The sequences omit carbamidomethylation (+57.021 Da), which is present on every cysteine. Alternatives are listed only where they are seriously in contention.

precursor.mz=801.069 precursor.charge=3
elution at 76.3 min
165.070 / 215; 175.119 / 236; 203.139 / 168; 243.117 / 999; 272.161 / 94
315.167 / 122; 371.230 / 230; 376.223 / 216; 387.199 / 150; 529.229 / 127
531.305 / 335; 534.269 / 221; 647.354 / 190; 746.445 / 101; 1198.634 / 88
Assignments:
ion	m/z
y1	175.119
y3	387.199
y4	534.269
y5	647.354
y10	1198.634
b3	315.167
internal-SLLG	371.230
Shortlist:
1. NSLLGM(+15.99)EGANSIFSGFLLFPDR [probable, 90%]
Modified residues: oxidation on M6; Theoretical neutral mass: 2400.1784 Da; Backbone bonds with an ion: 6 of 21; From protein: Adiponectin A (C1QB, F7BUV8)

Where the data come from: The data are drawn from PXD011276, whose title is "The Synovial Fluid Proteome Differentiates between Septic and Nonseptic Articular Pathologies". Sample: Equus caballus. Experimental condition: material: synovial fluid; health: osteochondrosis; extract: ProteoMiner low-abundance protein enrichment, on-bead tryptic digest. Protease for the digest: trypsin. Instrument used: Q Exactive.